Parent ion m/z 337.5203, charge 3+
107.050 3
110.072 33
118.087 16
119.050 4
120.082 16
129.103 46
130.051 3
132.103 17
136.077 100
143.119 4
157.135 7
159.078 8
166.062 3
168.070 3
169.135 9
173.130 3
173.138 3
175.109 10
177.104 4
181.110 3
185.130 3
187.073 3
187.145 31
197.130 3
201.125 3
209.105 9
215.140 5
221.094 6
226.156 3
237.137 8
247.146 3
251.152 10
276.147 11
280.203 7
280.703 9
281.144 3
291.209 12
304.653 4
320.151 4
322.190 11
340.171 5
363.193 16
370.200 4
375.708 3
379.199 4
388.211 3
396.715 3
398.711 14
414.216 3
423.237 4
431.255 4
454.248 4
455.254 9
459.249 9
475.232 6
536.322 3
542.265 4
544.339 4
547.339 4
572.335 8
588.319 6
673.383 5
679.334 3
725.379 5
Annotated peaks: 136.077 -> imm Y | 110.072 -> imm H | 187.145 -> a2 | 118.087 -> y1 | 363.193 -> y6^2 | 398.711 -> y7^2 | 322.190 -> int LAH | 175.109 -> y2 | 251.152 -> int HI | 459.249 -> int AHIH | 209.105 -> int AH | 455.254 -> y8^2 | 157.135 -> int LA-CO | 588.319 -> y5 | 475.232 -> y4 | 221.094 -> int YG | 215.140 -> b2 | 673.383 -> b6 | 725.379 -> y6 | 423.237 -> b4 | 197.130 -> b2-H2O | 536.322 -> b5 | 388.211 -> int HIH | 414.216 -> int IHY | 185.130 -> int LA | 181.110 -> int AH-CO
Candidate peptides:
- TLAHIHYGV (near certain, 99%)
Modified residues: none
Elemental formula: C47H71N13O12
Monoisotopic mass: 1009.5345 Da
Intensity explained: 57%
Bond coverage: 8 of 8
From protein: Ethanolaminephosphotransferase 1 (SELENOI, Q9C0D9)
Species: Homo sapiens
Neutral mass: 1009.539 Da

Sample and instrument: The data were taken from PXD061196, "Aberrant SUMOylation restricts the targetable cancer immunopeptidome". In terms of species, the sample is from Homo sapiens. No protease was used to prepare these peptides. Instrument used: Q Exactive. Fragmentation used: HCD.